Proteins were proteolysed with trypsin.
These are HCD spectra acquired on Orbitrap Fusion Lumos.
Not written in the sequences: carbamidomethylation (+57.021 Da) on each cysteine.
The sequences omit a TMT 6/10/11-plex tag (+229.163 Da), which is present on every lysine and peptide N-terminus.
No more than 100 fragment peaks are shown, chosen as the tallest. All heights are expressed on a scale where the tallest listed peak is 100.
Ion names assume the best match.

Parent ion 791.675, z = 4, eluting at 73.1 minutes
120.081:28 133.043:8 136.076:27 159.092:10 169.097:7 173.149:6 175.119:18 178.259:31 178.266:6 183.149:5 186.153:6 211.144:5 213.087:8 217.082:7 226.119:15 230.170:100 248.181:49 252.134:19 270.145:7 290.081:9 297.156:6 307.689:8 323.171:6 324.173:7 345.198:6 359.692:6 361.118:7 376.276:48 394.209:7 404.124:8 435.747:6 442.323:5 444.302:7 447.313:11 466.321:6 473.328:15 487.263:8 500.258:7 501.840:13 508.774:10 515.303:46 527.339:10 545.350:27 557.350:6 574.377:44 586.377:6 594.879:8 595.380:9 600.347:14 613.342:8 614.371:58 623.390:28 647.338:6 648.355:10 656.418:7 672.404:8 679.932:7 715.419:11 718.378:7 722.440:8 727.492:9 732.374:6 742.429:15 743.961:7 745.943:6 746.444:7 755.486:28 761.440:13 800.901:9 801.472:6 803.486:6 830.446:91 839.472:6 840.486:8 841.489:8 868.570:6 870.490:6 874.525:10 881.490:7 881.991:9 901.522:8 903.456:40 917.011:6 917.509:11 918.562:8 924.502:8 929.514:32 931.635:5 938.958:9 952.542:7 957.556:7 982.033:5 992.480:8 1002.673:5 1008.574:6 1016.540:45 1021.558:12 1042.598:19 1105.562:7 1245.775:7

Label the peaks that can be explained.
- y_1, 376.28
- y_3, 574.38
- y_4, 931.64
- y_4^2, 466.32
- y_5, 1002.67
- y_5^2, 501.84
- y_6^2, 594.88
- y_7, 1245.78
- y_7^2, 623.39
- y_8^2, 679.93
- y_9^2, 743.96
- y_10^2, 801.47
- y_11^2, 881.49
- y_12^2, 917.01
- b_1, 345.20
- b_3, 515.30
- b_4, 614.37
- b_5, 715.42
- b_6, 830.45
- b_7, 929.51
- b_8, 1042.60
- y_3-NH3, 557.35
- a_4, 586.38
- a_7, 901.52
- int(CEA), 361.12
- int(CDQ), 404.12
- int(GWAK), 672.40
- imm C(cam), 133.04
- imm W, 159.09
- tag ion, 230.17
- y_6^2+i, 595.38
- y_11^2+i, 881.99
- y_12^2+i, 917.51

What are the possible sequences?
DLGVTDVLCEACDQLGWAKPTK - firm

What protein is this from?
Probable ATP-dependent RNA helicase DDX47 (Ddx47, A0A8C2MCS3), residues 28 to 49.

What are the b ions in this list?
b1, b3, b4, b5, b6, b7 and b8.